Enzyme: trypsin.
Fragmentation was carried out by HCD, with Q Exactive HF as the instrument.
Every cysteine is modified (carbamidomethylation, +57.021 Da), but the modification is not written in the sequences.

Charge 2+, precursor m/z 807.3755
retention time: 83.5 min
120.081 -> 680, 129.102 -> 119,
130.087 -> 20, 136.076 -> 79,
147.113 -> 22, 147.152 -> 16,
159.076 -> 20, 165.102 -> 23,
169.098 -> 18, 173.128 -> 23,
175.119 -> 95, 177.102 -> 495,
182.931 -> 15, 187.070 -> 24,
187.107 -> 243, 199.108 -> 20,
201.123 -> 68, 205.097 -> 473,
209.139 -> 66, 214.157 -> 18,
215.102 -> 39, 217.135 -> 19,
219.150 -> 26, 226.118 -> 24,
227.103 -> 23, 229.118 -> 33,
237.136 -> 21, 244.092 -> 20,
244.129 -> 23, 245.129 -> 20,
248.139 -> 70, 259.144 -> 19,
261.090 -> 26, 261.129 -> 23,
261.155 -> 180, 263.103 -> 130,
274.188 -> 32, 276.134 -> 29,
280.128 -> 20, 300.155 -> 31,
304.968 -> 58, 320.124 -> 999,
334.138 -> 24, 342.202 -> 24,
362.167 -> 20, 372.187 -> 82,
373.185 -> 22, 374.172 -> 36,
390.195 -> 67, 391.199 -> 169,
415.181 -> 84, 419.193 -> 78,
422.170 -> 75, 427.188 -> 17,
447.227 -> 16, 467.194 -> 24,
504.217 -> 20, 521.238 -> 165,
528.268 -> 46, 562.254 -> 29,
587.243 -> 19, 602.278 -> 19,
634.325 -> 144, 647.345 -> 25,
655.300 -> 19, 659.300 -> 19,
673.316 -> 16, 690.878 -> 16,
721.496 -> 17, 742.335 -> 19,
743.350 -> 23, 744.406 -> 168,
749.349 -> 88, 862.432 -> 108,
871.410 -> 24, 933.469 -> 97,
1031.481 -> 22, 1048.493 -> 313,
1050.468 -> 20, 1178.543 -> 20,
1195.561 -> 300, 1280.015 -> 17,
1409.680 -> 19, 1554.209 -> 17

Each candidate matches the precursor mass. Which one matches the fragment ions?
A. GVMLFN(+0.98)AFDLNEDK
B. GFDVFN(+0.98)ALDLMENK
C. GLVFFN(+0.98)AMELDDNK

It's B: GFDVFN(+0.98)ALDLMENK. Matching the b and y ions to the spectrum gives 1 for A, 13 for B and 2 for C.

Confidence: 99%
Peak assignments: 120.081 is imm. F | 129.102 is y1-H2O | 130.087 is y1-NH3 | 147.113 is y1 | 159.076 is int N(+0.98)A-CO | 177.102 is a2 | 187.070 is int N(+0.98)A | 187.107 is int DV-CO | 201.123 is int LD-CO | 205.097 is b2 | 215.102 is int DV | 229.118 is int LD | 244.092 is int EN | 244.129 is y2-NH3 | 261.090 is int ME | 261.155 is y2 | 263.103 is int FD | 300.155 is int N(+0.98)AL | 320.124 is b3 | 334.138 is int FN(+0.98)A | 342.202 is int LDL | 372.187 is y3-H2O | 374.172 is int LME | 390.195 is y3 | 391.199 is a4 | 415.181 is int N(+0.98)ALD | 419.193 is b4 | 504.217 is y4-NH3 | 521.238 is y4 | 634.325 is y5 | 749.349 is y6 | 862.432 is y7 | 933.469 is y8 | 1048.493 is y9 | 1178.543 is y10-NH3 | 1195.561 is y10